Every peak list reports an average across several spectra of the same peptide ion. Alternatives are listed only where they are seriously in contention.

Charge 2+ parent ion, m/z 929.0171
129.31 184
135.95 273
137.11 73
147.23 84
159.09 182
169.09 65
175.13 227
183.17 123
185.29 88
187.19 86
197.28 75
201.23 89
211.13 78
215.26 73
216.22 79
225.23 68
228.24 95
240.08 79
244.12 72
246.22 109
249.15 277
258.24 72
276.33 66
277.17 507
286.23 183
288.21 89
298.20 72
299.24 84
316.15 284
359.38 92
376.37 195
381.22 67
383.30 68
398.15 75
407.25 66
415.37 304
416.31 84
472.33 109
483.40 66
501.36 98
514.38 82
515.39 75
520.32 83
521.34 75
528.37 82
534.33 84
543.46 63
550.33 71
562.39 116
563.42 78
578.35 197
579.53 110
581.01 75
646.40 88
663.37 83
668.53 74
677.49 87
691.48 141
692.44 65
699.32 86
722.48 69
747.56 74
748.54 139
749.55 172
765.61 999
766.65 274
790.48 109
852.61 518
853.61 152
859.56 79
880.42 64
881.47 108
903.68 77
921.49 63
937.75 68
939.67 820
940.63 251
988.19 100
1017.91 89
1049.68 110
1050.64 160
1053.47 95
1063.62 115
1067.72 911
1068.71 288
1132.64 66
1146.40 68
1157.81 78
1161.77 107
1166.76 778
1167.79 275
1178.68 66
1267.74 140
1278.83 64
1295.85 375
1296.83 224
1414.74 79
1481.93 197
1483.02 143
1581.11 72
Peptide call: IYVWEVQSSPPVLIAR (very high, 99%)
Matched intensity: 59%; Protein's organism: Zea mays
Matched peaks:
- W immonium, 159.09
- y1, 175.13
- y2-H2O, 228.24
- y2, 246.22
- a2, 249.15
- b2, 277.17
- y3, 359.38
- b3, 376.37
- y4, 472.33
- a4 or y10(2+), 534.33
- b4, 562.39
- a5, 663.37
- y6, 668.53
- b5, 691.48
- b5 13C, 692.44
- y7-H2O, 747.56
- y7-NH3, 748.54
- y7, 765.61
- y7 13C, 766.65
- b6, 790.48
- y8, 852.61
- y8 13C, 853.61
- y9, 939.67
- y9 13C, 940.63
- y10-H2O, 1049.68
- y10, 1067.72
- y10 13C, 1068.71
- y11, 1166.76
- y11 13C, 1167.79
- y12-NH3, 1278.83
- y12, 1295.85
- y12 13C, 1296.83
- y13, 1481.93
- y13 13C, 1483.02
- y14, 1581.11

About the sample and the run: Sample: Zea mays. Fragmentation mode: HCD. Fragment tolerance: 0.5 m/z.